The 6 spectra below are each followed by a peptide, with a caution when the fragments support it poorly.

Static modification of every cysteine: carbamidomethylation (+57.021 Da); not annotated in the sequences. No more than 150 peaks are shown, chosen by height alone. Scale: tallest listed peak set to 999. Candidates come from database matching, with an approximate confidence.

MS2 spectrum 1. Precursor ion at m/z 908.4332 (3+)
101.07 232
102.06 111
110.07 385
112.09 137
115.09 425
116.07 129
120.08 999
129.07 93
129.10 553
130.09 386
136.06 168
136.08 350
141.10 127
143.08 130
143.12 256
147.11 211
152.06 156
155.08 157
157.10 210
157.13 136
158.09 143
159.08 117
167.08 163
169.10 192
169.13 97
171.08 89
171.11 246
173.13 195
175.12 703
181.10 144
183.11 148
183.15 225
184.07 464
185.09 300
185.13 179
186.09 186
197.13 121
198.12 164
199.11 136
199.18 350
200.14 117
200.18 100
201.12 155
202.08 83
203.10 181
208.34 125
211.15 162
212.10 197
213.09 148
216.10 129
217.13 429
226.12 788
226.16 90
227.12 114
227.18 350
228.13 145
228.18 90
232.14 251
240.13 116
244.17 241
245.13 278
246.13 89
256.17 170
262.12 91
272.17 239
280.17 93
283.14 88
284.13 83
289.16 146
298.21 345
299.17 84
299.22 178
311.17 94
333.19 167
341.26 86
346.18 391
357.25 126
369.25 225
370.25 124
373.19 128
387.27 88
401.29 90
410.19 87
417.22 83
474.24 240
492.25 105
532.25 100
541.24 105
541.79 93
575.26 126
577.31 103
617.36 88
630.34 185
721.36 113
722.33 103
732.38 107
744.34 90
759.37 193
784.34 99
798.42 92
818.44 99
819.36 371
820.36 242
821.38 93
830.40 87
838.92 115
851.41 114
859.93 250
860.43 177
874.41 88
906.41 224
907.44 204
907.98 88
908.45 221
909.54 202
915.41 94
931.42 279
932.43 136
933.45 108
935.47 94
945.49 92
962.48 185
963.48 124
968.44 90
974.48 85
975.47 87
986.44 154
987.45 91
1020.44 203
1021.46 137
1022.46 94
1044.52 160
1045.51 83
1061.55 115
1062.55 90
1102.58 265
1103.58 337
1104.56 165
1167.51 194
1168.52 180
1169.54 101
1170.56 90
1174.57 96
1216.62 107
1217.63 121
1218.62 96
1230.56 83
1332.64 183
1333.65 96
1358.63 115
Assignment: S(+79.97)LPHDPSPAVVALGQELGDEGVGQGGR selected as M+1 (prob. 0.90)
Order not shown by the fragments: S1-H4, D5-V10, V11-L13, G14-E16, G21-V22
Assigned peaks: 101.07 [Q immonium], 102.06 [E immonium], 110.07 [H immonium], 112.09 [R-NH3 immonium], 158.09 [y1-NH3], 175.12 [y1], 183.11 [b2-H3PO4], 232.14 [y2], 280.17 [b3-H3PO4], 289.16 [y3], 417.22 [y4], 474.24 [y5], 492.25 [b10-H3PO4++], 532.25 [b5-H3PO4], 541.24 [b10++], 541.79 [b11-H3PO4++], 577.31 [b12-H3PO4++], 630.34 [y7], 759.37 [y8], 874.41 [y9], 931.42 [y10], 932.43 [y10 isotope], 1044.52 [y11], 1104.56 [y23++], 1358.63 [y14]

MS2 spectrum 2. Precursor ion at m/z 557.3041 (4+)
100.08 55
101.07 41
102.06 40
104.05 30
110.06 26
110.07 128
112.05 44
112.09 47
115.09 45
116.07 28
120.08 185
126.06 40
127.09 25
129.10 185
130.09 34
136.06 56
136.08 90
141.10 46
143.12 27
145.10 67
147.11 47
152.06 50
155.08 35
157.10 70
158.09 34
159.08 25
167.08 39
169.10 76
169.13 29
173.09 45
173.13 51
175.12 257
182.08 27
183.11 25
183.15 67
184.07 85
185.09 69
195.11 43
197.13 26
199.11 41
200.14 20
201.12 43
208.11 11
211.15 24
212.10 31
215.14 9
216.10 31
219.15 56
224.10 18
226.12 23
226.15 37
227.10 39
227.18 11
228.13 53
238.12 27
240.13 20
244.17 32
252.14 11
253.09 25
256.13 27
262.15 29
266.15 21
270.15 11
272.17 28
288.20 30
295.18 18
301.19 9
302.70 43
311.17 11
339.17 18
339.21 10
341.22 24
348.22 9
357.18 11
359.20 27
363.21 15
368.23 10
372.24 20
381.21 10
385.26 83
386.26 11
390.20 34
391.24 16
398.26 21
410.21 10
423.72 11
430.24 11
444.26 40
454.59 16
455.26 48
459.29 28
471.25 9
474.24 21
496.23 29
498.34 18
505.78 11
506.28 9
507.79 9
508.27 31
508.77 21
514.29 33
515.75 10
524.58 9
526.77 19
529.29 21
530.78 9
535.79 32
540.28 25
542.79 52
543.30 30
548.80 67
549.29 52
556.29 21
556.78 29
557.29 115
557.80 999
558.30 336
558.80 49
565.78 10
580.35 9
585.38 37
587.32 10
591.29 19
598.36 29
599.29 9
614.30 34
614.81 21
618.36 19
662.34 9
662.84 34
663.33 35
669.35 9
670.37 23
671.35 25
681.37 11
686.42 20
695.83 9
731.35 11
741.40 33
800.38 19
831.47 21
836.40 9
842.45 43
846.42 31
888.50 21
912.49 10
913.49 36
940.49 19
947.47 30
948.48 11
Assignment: KPSVVASS(+79.97)PPPPITTTSIPIR selected as M+1 (prob. 0.55) / KPSVVAS(+79.97)SPPPPITTTSIPIR selected as M+1 (prob. 0.15) / KPS(+79.97)VVASSPPPPITTTSIPIR selected as M+1 (prob. 0.15)
The peaks do not settle the modification site.
Assigned peaks, assuming the first: 112.09 [R-NH3 immonium], 157.10 [b3++], 158.09 [y1-NH3], 175.12 [y1], 226.15 [b2], 288.20 [y2], 295.18 [b3-H2O], 368.23 [y3-NH3], 385.26 [y3], 386.26 [y3 isotope], 498.34 [y4], 515.75 [b10++], 585.38 [y5], 598.36 [y11++], 669.35 [b13++], 686.42 [y6], 836.40 [b8]

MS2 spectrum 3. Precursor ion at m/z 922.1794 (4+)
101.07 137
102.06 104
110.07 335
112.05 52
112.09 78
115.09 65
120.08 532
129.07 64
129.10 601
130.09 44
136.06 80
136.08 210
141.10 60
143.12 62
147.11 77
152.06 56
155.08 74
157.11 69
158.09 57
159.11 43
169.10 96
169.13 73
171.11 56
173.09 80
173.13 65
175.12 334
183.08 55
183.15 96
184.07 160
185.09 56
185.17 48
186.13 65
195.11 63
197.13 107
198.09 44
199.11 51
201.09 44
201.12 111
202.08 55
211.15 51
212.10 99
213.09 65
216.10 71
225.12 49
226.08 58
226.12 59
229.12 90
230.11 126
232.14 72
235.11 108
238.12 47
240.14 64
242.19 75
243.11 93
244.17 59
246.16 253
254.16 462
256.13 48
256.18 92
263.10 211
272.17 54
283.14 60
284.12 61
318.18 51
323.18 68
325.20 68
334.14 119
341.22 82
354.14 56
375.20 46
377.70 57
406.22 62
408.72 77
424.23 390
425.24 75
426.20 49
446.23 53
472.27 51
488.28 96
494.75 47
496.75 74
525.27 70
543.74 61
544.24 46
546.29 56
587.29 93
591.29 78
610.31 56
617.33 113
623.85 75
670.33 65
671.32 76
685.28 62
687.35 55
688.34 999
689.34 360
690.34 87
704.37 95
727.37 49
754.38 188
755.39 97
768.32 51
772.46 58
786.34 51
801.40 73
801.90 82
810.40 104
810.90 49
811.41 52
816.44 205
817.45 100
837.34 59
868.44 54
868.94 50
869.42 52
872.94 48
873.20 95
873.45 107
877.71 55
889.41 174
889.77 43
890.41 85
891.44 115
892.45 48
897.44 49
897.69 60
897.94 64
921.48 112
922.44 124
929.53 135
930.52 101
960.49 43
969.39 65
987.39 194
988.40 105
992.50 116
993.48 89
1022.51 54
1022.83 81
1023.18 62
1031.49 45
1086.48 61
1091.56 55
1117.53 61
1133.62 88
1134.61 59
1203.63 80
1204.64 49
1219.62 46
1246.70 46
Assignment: RPS(+79.97)TPGGRPIPMTVVEET(+79.97)PDSTGAVTHHEIEAR selected as M+1 (prob. 0.25) / RPST(+79.97)PGGRPIPMTVVEET(+79.97)PDSTGAVTHHEIEAR selected as M+1 (prob. 0.20) / RPS(+79.97)TPGGRPIPMT(+79.97)VVEETPDSTGAVTHHEIEAR selected as M+1 (prob. 0.15) / RPST(+79.97)PGGRPIPMT(+79.97)VVEETPDSTGAVTHHEIEAR selected as M+1 (prob. 0.10) / none of these (prob. 0.30)
The peaks do not settle the modification site.
Assigned peaks, assuming the first: 102.06 [E immonium], 110.07 [H immonium], 112.09 [R-NH3 immonium], 157.11 [y1-H2O], 158.09 [y1-NH3], 175.12 [y1], 212.10 [internal PGG], 230.11 [internal TGA], 238.12 [internal TPG-H2O], 246.16 [y2], 254.16 [b2], 256.13 [internal TPG], 323.18 [b3-H3PO4], 375.20 [y3], 377.70 [y6++], 424.23 [b4-H3PO4], 425.24 [b4-H3PO4 isotope], 446.23 [y7++], 488.28 [y4], 496.75 [y8++], 546.29 [y9++], 610.31 [y11++], 617.33 [y5], 754.38 [y6], 755.39 [y6 isotope], 801.40 [y15-H2O++], 801.90 [y15-H2O++ isotope], 810.40 [y15++], 810.90 [y15++ isotope], 869.42 [b16-H2O++], 873.45 [y7-H2O], 889.41 [b8], 891.44 [y7], 892.45 [y7 isotope], 897.44 [precursor-H3PO4++++], 897.69 [precursor-H3PO4++++ isotope], 897.94 [precursor-H3PO4++++ 2nd isotope], 992.50 [y8], 1022.83 [y28+++], 1091.56 [y9], 1219.62 [y11]

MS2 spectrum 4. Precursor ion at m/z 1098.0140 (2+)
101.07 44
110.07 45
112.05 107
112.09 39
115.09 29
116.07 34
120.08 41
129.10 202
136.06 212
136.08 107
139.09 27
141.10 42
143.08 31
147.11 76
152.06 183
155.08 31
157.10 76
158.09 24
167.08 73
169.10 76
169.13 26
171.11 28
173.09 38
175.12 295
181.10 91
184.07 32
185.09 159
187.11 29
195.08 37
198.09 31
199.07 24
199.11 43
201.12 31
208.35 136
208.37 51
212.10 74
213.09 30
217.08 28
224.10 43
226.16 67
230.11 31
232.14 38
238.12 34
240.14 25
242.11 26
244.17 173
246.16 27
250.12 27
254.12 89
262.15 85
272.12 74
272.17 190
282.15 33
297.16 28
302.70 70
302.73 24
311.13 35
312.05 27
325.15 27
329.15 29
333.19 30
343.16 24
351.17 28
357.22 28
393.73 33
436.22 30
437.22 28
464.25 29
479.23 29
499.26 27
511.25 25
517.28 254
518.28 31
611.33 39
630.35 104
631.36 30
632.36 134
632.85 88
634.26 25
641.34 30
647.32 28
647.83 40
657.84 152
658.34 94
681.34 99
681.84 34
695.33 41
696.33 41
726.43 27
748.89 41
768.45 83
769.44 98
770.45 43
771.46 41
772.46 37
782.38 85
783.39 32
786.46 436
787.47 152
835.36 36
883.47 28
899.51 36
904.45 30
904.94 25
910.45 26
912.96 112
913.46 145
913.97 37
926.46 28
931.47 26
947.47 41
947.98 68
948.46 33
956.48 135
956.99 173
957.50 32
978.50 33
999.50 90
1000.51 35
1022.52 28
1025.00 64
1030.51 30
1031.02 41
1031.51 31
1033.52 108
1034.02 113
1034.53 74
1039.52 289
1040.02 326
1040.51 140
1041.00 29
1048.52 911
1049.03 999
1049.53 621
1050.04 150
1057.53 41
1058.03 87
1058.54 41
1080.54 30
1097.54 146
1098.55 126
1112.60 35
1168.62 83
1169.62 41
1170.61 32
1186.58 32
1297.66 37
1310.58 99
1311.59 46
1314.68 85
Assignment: SPSPSGSLS(+79.97)PSSAADLRPSSAR selected as M+1 (prob. 0.90)
Order not shown by the fragments: S1-P2, P4-S9, P10-D15, L16-R17, P18-S19
Assigned peaks: 112.09 [R-NH3 immonium], 157.10 [a2], 158.09 [y1-NH3], 167.08 [b2-H2O], 175.12 [y1], 185.09 [b2], 212.10 [internal SAA-H2O], 224.10 [internal PSG-H2O], 230.11 [internal SAA], 242.11 [internal PSG], 246.16 [y2], 254.12 [b3-H2O], 272.12 [b3], 282.15 [internal PSP], 329.15 [internal SPSG], 333.19 [y3], 343.16 [internal PSSA], 351.17 [b4-H2O], 499.26 [y5-H2O], 517.28 [y5], 518.28 [y5 isotope], 657.84 [y13++], 658.34 [y13++ isotope], 695.33 [b8-H2O], 748.89 [y15-H3PO4++], 768.45 [y7-H2O], 769.44 [y7-NH3], 782.38 [b9-H3PO4], 786.46 [y7], 787.47 [y7 isotope], 883.47 [y8-H2O], 912.96 [y19-H3PO4++], 913.46 [y19-H3PO4++ isotope], 956.48 [y20-H3PO4++], 956.99 [y20-H3PO4++ isotope], 957.50 [y20-H3PO4++ 2nd isotope], 1048.52 [precursor-H3PO4++], 1049.03 [precursor-H3PO4++ isotope], 1049.53 [precursor-H3PO4++ 2nd isotope], 1050.04 [precursor-H3PO4++ 3rd isotope], 1112.60 [y11-H2O], 1297.66 [y13-NH3], 1310.58 [b15-H3PO4], 1311.59 [b15-H3PO4 isotope], 1314.68 [y13]

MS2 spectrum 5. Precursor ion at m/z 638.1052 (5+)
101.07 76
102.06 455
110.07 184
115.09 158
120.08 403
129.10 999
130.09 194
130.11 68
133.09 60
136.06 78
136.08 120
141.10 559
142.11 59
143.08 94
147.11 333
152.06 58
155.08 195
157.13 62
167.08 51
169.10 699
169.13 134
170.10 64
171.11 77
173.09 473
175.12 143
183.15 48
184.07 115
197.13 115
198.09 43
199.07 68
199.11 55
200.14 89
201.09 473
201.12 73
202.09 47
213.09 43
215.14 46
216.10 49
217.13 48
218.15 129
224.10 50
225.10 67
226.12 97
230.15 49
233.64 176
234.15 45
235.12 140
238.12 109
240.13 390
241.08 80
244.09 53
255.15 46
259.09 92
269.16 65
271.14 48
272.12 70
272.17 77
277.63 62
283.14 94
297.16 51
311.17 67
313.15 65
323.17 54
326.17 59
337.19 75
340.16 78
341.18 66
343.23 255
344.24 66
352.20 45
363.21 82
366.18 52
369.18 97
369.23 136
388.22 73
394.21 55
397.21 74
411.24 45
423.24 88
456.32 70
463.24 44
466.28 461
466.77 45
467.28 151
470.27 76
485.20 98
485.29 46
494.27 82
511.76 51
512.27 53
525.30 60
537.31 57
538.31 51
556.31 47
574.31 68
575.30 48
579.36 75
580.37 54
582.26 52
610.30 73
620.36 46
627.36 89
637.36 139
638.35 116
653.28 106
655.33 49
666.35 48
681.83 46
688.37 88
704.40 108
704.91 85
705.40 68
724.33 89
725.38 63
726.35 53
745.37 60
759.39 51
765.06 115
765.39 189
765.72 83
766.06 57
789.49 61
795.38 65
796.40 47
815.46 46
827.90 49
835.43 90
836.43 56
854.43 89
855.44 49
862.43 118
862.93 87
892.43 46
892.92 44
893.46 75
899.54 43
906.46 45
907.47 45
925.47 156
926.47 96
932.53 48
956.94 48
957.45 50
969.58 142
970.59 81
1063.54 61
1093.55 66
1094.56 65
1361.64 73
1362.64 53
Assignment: AESQS(+79.97)PAAAPAATTKPHKPDQDAFNENLAK selected as M+1 (prob. 0.80) / AES(+79.97)QSPAAAPAATTKPHKPDQDAFNENLAK selected as M+1 (prob. 0.05) / none of these (prob. 0.15)
The peaks do not settle the modification site.
Assigned peaks, assuming the first: 101.07 [Q immonium], 102.06 [E immonium], 110.07 [H immonium], 120.08 [F immonium], 129.10 [y1-H2O], 130.09 [y1-NH3], 130.11 [y1-H2O isotope], 147.11 [y1], 173.09 [a2], 200.14 [y2-H2O], 201.09 [b2], 201.12 [y2-NH3], 202.09 [b2 isotope], 218.15 [y2], 240.13 [internal PAA], 311.17 [internal PAAA], 341.18 [internal KPD], 363.21 [internal KPH], 485.20 [b5-H3PO4], 556.31 [y5-H2O], 575.30 [internal PHKPD], 582.26 [b6-H3PO4], 653.28 [b7-H3PO4], 688.37 [y6], 724.33 [b8-H3PO4], 745.37 [y13++], 765.06 [y21+++], 765.39 [y21+++ isotope], 765.72 [y21+++ 2nd isotope], 766.06 [y21+++ 3rd isotope], 835.43 [y7], 836.43 [y7 isotope], 862.43 [y15++], 862.93 [y15++ isotope], 892.43 [b10-H3PO4], 906.46 [y8], 907.47 [y8 isotope], 1361.64 [y12], 1362.64 [y12 isotope]

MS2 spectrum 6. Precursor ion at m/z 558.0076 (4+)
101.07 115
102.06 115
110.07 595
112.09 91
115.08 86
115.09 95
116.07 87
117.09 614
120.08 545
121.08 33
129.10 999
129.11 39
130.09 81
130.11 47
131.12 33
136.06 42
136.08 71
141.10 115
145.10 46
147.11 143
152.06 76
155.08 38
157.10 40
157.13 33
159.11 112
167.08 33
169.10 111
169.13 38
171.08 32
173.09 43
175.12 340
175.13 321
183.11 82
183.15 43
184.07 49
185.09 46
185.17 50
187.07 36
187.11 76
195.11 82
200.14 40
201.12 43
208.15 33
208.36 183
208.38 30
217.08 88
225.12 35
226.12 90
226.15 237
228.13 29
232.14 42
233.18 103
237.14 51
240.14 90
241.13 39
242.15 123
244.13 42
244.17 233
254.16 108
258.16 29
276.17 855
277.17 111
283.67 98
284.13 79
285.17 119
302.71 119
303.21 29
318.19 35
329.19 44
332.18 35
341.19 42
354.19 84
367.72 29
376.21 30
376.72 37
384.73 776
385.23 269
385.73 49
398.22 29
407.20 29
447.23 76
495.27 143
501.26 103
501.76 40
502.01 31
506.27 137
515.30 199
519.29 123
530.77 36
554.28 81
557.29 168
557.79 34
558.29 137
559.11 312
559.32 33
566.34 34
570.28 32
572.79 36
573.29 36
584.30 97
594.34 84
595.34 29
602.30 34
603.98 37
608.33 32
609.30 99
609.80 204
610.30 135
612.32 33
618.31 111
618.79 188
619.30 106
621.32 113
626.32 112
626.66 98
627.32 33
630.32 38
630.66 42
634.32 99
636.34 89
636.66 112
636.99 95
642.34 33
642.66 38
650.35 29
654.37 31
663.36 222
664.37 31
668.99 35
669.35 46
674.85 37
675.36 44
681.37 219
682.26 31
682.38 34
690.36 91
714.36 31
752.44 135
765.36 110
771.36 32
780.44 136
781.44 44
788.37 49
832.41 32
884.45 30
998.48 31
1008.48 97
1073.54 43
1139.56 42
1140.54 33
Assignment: RQS(+79.97)FTADTPADFSHNTKPK selected as M+1 (prob. 0.60) / RQSFT(+79.97)ADTPADFSHNTKPK selected as M+1 (prob. 0.15) / RQSFTADT(+79.97)PADFSHNTKPK selected as M+1 (prob. 0.15)
The peaks do not settle the modification site.
Assigned peaks, assuming the first: 101.07 [Q immonium], 110.07 [H immonium], 112.09 [R-NH3 immonium], 120.08 [F immonium], 121.08 [F immonium isotope], 129.10 [y1-H2O], 129.11 [a1], 130.09 [y1-NH3], 130.11 [y1-H2O isotope], 147.11 [y1], 226.15 [y2-H2O], 244.17 [y2], 285.17 [b2], 354.19 [b3-H3PO4], 501.26 [b4-H3PO4], 572.79 [y10++], 602.30 [b5-H3PO4], 612.32 [y11-H2O++], 621.32 [y11++], 788.37 [b7-H3PO4], 1073.54 [y9]

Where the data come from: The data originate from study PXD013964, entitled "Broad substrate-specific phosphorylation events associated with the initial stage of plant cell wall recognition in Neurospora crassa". Organism: Neurospora crassa. Protease for the digest: trypsin. Run on Q Exactive.